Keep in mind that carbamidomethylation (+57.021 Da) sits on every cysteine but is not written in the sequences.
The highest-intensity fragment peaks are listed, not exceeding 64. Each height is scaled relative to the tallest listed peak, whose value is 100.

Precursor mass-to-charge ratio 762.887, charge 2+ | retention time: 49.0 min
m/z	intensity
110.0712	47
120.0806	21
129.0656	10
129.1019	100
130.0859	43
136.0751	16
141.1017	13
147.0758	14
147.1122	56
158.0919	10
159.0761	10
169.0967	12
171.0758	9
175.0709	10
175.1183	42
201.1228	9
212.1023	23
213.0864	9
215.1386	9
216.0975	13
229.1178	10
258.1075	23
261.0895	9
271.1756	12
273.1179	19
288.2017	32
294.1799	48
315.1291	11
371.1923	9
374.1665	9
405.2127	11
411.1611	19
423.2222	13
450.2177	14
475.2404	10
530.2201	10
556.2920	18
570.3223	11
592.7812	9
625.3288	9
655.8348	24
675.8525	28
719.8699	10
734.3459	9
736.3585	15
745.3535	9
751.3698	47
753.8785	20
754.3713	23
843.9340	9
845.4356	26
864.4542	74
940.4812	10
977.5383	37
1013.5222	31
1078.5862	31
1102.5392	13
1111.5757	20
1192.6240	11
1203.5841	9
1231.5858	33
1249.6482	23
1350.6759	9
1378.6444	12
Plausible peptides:
* SSTGNTILGRDEFK: firm
Modifications: none
Backbone bonds with an ion: 10 of 13
Ions assigned:
- 120.0806: imm(F)
- 129.1019: y1-H2O
- 130.0859: y1-NH3
- 147.0758: a2
- 147.1122: y1
- 159.0761: internal TG
- 175.0709: b2
- 215.1386: internal TI
- 216.0975: internal NT
- 258.1075: b3-H2O
- 273.1179: internal TGN
- 294.1799: y2
- 315.1291: b4-H2O
- 374.1665: internal TGNT
- 405.2127: y3-H2O
- 423.2222: y3
- 530.2201: b6-H2O
- 625.3288: y11++
- 675.8525: y12++
- 734.3459: y6-NH3
- 751.3698: y6
- 753.8785: p-H2O++
- 754.3713: p-NH3++
- 864.4542: y7
- 977.5383: y8
- 1078.5862: y9
- 1102.5392: b11
- 1192.6240: y10
- 1203.5841: a12
- 1231.5858: b12
- 1249.6482: y11
- 1378.6444: b13

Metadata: Source organism: Sparus aurata. Conditions of this sample: material: skin mucus; treatment: hypoxia. Protease: trypsin. The instrument in this experiment was Q Exactive.